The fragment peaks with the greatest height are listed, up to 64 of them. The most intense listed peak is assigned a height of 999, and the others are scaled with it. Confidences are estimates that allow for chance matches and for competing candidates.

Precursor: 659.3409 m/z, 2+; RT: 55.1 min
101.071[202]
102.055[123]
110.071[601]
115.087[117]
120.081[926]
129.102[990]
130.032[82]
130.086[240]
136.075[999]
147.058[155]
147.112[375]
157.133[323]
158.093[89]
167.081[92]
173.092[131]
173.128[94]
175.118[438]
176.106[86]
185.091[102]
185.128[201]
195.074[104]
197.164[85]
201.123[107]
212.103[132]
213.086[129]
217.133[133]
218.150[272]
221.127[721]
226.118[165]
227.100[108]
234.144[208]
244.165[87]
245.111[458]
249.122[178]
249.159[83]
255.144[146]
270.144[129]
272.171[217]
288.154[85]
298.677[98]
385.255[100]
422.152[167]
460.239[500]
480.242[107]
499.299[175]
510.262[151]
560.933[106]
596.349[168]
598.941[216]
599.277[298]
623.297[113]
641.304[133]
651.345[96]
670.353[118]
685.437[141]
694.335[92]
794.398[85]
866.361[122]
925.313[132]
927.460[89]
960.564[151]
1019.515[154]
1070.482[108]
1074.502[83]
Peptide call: ALNPQNTVFDAK
Confidence: firm
Modified residues: none
Elemental formula: C58H92N16O19
Calculated mass: 1316.6725 Da
Error: -4.0 ppm
Share of listed intensity explained: 30%
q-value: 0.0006
Taxon: Homo sapiens
Neutral mass: 1316.667 Da
Order taken from the database: A1-L2, P4-Q5, N6-V8, F9-D10
Annotation: 101.07 Q immonium, 120.08 F immonium, 129.10 y1-H2O, 130.09 y1-NH3, 147.11 y1, 157.13 a2, 185.13 b2, 201.12 y2-NH3, 218.15 y2, 480.24 y4, 510.26 y9 2+, 794.40 y7, 1019.52 y9

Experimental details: The study covers Mycobacterium tuberculosis and Homo sapiens. Conditions of this sample: extract: FASP tryptic digest. Protease: trypsin. Instrument and fragmentation method: Q Exactive, HCD.